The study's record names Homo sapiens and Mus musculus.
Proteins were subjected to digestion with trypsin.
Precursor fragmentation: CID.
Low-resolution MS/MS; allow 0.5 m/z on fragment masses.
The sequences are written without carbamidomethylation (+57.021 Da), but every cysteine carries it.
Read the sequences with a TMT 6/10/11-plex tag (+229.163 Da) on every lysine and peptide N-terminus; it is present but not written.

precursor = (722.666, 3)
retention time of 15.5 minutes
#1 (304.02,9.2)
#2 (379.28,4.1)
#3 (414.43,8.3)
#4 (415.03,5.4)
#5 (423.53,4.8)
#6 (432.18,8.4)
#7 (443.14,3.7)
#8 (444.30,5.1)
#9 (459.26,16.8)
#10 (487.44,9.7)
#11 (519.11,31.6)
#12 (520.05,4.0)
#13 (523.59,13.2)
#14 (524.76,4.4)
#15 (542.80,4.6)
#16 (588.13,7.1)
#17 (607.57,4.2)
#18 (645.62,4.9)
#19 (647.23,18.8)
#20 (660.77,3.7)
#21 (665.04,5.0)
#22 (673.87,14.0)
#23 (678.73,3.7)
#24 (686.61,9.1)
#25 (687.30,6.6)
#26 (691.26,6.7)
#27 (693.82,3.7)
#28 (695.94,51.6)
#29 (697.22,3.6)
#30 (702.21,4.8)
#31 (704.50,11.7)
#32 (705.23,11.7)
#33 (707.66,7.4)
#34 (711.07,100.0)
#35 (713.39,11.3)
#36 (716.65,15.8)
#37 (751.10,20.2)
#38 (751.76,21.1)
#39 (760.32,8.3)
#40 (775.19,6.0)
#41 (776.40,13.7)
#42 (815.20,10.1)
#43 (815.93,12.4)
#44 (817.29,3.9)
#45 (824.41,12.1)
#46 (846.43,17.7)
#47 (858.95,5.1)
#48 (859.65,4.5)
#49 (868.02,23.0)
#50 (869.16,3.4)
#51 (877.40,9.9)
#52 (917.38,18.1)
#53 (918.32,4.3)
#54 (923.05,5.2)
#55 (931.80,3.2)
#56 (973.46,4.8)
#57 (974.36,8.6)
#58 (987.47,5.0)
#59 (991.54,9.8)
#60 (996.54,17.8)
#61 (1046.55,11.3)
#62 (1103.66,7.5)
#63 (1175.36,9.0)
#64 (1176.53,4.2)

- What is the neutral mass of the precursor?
  Take the m/z, subtract 1.00728, multiply what remains by 3, and you get 2164.976 Da.

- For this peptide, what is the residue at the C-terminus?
  R = arginine.

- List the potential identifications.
  PAM(ox)ETAAEENTEQSQER 99%

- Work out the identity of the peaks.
  304.02 (y2+); 432.18 (y3+); 519.11 (y4+); 647.23 (y5+); 776.40 (y6+); 877.40 (y7+); 991.54 (y8+); 660.77 (y11++); 775.19 (b5+); 846.43 (b6+); 917.38 (b7+); 1046.55 (b8+); 523.59 (b8++); 1175.36 (b9+); 695.94 (b11++); 760.32 (b12++); 824.41 (b13++); 868.02 (b14++); 996.54 (b16++); 973.46 (y8-H2O+); 487.44 (y8-H2O++); 858.95 (b14-H2O++); 923.05 (b15-H2O++); 987.47 (b16-H2O++); 716.65 (parent-H2O+++); 520.05 (y4+ isotope); 918.32 (b7+ isotope); 1176.53 (b9+ isotope)

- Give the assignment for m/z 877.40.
  That's y7+ at m/z 877.40, in other words the last 7 residues (TEQSQER), charge 1+.

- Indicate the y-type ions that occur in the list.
  y2, y3, y4, y5, y6, y7, y8 and y11.

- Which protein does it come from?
  Neuronal membrane glycoprotein M6-b (GPM6B, Q13491, Homo sapiens), residues 3 to 19; number of other genes with the same peptide: 1.

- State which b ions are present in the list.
  b5, b6, b7, b8, b9, b11, b12, b13, b14 and b16.